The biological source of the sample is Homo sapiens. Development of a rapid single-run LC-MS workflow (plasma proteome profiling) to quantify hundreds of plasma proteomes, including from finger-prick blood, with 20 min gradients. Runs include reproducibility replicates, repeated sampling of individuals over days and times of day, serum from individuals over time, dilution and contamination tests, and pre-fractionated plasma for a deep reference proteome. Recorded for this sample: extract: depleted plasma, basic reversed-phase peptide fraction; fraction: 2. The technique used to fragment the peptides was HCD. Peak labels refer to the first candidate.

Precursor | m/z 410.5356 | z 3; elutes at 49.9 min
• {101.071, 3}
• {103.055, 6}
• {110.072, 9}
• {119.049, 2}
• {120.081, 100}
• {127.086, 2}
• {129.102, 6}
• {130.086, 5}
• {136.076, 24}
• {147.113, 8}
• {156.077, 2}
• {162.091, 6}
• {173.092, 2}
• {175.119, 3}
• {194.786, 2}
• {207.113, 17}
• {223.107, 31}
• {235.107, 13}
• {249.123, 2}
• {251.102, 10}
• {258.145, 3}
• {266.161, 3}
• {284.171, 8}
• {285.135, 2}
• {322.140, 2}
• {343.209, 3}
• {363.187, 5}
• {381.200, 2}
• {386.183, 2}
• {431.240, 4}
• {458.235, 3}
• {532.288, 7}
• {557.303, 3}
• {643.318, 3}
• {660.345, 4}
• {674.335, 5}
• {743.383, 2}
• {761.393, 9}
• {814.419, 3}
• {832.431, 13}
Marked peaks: y1 +K at 147.113; y2 +H at 284.171; y3 +F at 431.240; y4 +T at 532.288; y5 +Q at 660.345; y6 +T at 761.393; y6(2+) at 381.200; y7 +A at 832.431; b2 +FS at 235.107; y1-H2O at 129.102; y1-NH3 at 130.086; y2-H2O at 266.161; y5-NH3 at 643.318; y6-H2O at 743.383; y7-H2O at 814.419; a2 at 207.113; int(AT) at 173.092; int(SY-CO) at 223.107; int(TF) at 249.123; int(SY) at 251.102; int(FH) at 285.135; int(SYA) at 322.140; int(TFH) at 386.183; immonium Q at 101.071; immonium H at 110.072; immonium F at 120.081; immonium Y at 136.076
Likeliest peptide: FSYATQTFHK, 0.99
Modified residues: none; Elemental formula: C58H80N14O16; Monoisotopic mass: 1228.5877 Da; Bonds covered: 8 of 9; From protein: Plasma kallikrein (KLKB1, P03952); Protein's organism: Homo sapiens; Observed mass: 1228.585 Da